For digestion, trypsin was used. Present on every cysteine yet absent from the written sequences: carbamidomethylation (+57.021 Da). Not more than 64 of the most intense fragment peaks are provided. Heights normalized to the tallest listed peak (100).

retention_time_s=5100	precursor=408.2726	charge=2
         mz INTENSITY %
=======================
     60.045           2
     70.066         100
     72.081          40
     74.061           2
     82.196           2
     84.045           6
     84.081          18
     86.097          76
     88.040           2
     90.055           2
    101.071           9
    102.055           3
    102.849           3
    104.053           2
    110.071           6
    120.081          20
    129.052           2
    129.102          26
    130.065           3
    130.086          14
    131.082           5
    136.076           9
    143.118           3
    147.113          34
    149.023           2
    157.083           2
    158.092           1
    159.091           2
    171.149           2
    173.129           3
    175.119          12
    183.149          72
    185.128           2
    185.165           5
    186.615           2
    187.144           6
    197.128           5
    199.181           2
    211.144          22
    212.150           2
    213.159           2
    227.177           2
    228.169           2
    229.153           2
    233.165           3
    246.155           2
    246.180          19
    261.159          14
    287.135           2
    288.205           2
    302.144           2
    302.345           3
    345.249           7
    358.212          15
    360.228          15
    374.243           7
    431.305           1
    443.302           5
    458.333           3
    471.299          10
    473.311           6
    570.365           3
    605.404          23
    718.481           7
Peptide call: PLFLVVK
Confidence: 99%
Modified residues: none
Precursor mass error: -1.2 ppm
Share of listed intensity explained: 83%
Observed mass: 814.531 Da
Stretches of unproven order: none
Marked peaks: imm(P) 70.066; imm(V) 72.081; imm(K-NH3) 84.081; imm(L/I) 86.097; imm(F) 120.081; y1-H2O 129.102; y1-NH3 130.086; y1 147.113; a2 183.149; internal-LV-CO 185.165; b2 211.144; internal-LV 213.159; y2-H2O 228.169; y2-NH3 229.153; internal-LF-CO 233.165; y2 246.180; internal-LF 261.159; y3 345.249; b3 358.212; internal-FLV 360.228; internal-LFL 374.243; a4 443.302; y4 458.333; b4 471.299; internal-LFLV 473.311; b5 570.365; y5 605.404; y6 718.481